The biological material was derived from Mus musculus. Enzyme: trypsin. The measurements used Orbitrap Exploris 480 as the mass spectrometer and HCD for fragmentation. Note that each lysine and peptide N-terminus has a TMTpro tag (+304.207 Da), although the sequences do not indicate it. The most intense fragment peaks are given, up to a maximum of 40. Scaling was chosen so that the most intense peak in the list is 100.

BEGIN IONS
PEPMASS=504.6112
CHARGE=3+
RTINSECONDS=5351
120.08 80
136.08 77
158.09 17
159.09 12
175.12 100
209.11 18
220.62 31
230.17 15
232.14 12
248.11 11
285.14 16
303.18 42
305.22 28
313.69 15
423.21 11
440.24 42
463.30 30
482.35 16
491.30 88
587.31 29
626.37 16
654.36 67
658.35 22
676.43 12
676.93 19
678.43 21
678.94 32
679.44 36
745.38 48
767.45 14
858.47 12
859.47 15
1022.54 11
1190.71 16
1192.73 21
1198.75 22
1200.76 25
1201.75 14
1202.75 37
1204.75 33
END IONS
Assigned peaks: 175.12 y1; 232.14 y2; 303.18 y3; 440.24 y4; 220.62 y4^2; 587.31 y5; 658.35 y6; 745.38 y7; 858.47 y8; 491.30 b1; 654.36 b2; 767.45 b3; 158.09 y1-NH3; 423.21 y4-NH3; 463.30 a1; 626.37 a2; 209.11 int(HA); 285.14 int(FH); 120.08 immonium F; 136.08 immonium Y; 159.09 immonium W; 305.22 whole tag
Shortlist:
1) WYLSAFHAGR [99%]
PTMs: only the fixed ones; Elemental formula: C66[13C]7H103N17[15N]2O16; Precursor mass error: +7.4 ppm; Backbone bonds with an ion: 9 of 9; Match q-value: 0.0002; Order not shown by the fragments: none